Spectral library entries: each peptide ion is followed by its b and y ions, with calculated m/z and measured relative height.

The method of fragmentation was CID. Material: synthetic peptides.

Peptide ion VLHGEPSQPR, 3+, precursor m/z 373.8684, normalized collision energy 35
136.589 5 y2(2+)
175.119 4 y1
200.619 3 y3(2+)
213.160 11 b2
268.645 10 b5(2+)
272.172 100 y2
292.661 57 y5(2+)
317.171 22 b6(2+)
350.219 9 b3
357.182 2 y6(2+)
360.687 83 b7(2+)
400.230 53 y3
407.240 12 b4
424.717 46 b8(2+)
454.223 7 y8(2+)
487.262 10 y4
510.765 5 y9(2+)
536.283 33 b5
584.315 7 y5
633.336 1 b6
720.367 3 b7
848.426 2 b8

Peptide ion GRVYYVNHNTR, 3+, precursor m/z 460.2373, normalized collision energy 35
175.119 4 y1
214.130 8 b2
264.138 46 y4(2+)
276.167 15 y2
313.198 12 b3
320.166 8 b5(2+)
321.159 27 y5(2+)
369.700 8 b6(2+)
370.694 12 y6(2+)
390.210 81 y3
426.722 8 b7(2+)
452.225 15 y7(2+)
476.262 15 b4
495.251 31 b8(2+)
527.268 73 y4
533.757 8 y8(2+)
552.273 27 b9(2+)
583.291 19 y9(2+)
602.797 8 b10(2+)
639.325 100 b5
641.311 85 y5
738.393 42 b6
740.380 12 y6
852.436 38 b7

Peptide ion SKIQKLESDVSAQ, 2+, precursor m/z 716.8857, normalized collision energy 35
216.134 6 b2
218.114 9 y2
305.146 15 y3
329.218 9 b3
404.214 16 y4
414.253 5 b7(2+)
457.277 14 b4
457.769 5 b8(2+)
515.282 6 b9(2+)
519.241 5 y5
552.780 12 y10(2+)
564.817 13 b10(2+)
585.372 39 b5
606.273 22 y6
608.333 24 b11(2+)
609.322 24 y11(2+)
643.851 78 b12(2+)
673.370 12 y12(2+)
698.456 80 b6
735.316 8 y7
827.499 63 b7
848.400 20 y8
914.531 20 b8
976.495 29 y9
1029.557 41 b9
1104.553 17 y10
1128.626 100 b10
1215.658 40 b11
1217.637 29 y11
1286.695 63 b12

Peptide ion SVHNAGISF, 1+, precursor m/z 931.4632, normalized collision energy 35
324.167 5 b3
438.210 13 b4
494.261 3 y5
509.247 25 b5
566.268 29 b6
608.304 7 y6
679.352 100 b7
745.363 46 y7
766.384 46 b8